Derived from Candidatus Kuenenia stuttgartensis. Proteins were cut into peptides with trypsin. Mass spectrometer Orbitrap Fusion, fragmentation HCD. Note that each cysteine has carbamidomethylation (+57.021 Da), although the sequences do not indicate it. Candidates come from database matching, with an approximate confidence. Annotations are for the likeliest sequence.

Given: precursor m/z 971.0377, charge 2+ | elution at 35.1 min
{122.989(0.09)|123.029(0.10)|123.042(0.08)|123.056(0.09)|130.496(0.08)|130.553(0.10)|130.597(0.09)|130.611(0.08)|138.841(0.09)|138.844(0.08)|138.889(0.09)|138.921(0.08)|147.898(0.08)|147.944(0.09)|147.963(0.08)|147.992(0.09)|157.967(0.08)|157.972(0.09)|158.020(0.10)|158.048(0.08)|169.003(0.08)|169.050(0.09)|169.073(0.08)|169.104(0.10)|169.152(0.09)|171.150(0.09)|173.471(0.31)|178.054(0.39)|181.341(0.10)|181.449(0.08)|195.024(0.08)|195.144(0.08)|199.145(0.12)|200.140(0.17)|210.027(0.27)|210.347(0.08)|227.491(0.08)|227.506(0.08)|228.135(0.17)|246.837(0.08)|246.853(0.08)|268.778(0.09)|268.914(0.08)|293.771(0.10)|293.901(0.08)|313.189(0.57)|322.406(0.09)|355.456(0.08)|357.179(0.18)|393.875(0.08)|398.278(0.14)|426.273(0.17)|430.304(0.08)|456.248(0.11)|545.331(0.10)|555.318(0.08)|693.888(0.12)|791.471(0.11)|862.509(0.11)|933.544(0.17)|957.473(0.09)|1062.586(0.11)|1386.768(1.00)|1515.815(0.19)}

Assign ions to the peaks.
a2+ 171.150
b2+ 199.145
b3+ 313.189
int. NIE 357.179
a4+ 398.278
b4+ 426.273
y4+ 430.304
int. VNIE 456.248
y5+ 545.331
b5+ 555.318
y13++ 693.888
y7+ 791.471
y8+ 862.509
y9+ 933.544
y10+ 1062.586
y13+ 1386.768
y14+ 1515.815

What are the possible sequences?
1. VVNIEPNLEAAFVDIGLK - 99%

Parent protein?
Ribonuclease G (rne, Q1PY04, Kuenenia stuttgartiensis), residues 53 to 70.

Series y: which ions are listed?
y4, y5, y7, y8, y9, y10, y13 and y14.

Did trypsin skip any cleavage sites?
There are none.

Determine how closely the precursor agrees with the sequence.
Theory gives m/z 971.0382; the error is then -0.5 ppm.